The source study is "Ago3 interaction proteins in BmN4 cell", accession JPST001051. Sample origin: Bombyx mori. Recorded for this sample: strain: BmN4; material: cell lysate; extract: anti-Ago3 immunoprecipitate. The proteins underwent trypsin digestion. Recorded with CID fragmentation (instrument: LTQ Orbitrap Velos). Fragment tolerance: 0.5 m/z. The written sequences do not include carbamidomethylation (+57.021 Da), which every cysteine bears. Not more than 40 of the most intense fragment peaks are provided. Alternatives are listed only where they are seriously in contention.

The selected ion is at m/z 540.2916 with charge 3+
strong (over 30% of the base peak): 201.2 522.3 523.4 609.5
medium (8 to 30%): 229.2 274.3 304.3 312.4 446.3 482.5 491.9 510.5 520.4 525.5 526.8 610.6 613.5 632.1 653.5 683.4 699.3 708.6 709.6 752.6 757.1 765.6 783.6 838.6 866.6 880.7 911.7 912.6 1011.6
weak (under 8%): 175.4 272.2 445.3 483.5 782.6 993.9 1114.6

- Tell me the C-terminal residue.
  Arginine [R].

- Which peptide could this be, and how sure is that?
  1. DIEKPQAEVSPIHR	secure, 99%

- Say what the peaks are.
  y1: 175.4
a2: 201.2
b2: 229.2
y2: 312.4
b13(3+): 482.5
y4: 522.3
y4 M+1: 523.4
y5: 609.5
y6: 708.6
y6 M+1: 709.6
y13(2+): 752.6
b7: 782.6
b8: 911.7